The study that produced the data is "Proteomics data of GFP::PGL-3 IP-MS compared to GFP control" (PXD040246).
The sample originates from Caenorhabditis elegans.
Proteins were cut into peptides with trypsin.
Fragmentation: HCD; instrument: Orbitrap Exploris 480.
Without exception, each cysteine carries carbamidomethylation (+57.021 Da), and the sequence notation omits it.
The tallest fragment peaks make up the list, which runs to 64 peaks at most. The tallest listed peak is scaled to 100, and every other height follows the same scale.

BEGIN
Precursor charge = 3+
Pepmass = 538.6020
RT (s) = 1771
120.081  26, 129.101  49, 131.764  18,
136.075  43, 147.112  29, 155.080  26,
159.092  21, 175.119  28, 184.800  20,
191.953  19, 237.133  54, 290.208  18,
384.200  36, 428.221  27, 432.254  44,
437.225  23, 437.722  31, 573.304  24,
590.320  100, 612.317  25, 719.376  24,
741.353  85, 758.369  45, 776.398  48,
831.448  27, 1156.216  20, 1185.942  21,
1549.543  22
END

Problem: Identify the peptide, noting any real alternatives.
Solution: {"VHFIDEPGEGTGVTR": "99%"}

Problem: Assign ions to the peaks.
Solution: imm(F) = 120.081 | internal PG = 155.080 | y1 = 175.119 | b2 = 237.133 | b3 = 384.200 | y9-18(2+) = 428.221 | y4 = 432.254 | y9(2+) = 437.225 | y6-17 = 573.304 | y6 = 590.320 | b5 = 612.317 | y7 = 719.376 | b6 = 741.353 | y8-18 = 758.369 | y8 = 776.398

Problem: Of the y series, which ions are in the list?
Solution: y1, y4, y6, y7, y8 and y9.